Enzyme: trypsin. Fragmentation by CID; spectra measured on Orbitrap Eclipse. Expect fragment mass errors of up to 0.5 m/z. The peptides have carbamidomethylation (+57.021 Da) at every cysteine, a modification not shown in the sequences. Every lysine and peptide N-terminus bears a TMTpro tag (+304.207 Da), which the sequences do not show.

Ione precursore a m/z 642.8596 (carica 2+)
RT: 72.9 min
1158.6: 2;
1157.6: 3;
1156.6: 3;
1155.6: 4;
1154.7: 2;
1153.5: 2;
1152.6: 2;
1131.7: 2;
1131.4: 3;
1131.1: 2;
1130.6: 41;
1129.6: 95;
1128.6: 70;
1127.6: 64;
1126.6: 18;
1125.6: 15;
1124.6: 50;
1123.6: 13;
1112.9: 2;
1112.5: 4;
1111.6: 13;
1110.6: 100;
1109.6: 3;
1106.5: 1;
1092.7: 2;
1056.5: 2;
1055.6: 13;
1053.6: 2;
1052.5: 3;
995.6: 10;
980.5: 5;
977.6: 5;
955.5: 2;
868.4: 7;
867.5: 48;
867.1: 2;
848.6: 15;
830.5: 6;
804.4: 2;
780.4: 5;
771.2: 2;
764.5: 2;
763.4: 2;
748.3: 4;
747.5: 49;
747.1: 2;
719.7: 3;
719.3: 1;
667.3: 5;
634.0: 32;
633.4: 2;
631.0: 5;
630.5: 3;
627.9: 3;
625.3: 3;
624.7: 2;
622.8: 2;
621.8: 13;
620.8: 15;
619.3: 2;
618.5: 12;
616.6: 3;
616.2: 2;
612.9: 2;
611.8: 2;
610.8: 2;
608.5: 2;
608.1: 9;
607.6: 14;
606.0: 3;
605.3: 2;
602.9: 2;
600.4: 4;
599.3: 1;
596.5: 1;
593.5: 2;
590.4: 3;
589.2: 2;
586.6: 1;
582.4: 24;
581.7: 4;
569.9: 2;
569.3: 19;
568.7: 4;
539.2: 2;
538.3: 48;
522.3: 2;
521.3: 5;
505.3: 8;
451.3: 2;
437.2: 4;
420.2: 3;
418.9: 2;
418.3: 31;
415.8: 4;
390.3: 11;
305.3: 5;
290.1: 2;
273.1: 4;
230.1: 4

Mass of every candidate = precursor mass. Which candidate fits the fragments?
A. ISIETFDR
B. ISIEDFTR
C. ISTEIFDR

ISIETFDR, candidate A.

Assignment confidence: 99%
Assignments: 273.1 y2-NH3, 390.3 a1, 418.3 b1, 420.2 y3-NH3, 437.2 y3, 505.3 b2, 521.3 y4-NH3, 522.3 y4-NH3 13C, 538.3 y4, 539.2 y4 13C, 590.4 a3, 600.4 b3-H2O, 618.5 b3, 619.3 b3 13C, 634.0 parent-H2O 2+, 667.3 y5, 747.5 b4, 748.3 b4 13C, 780.4 y6, 830.5 b5-H2O, 848.6 b5, 867.5 y7, 868.4 y7 13C, 977.6 b6-H2O, 995.6 b6, 1110.6 b7, 1111.6 b7 13C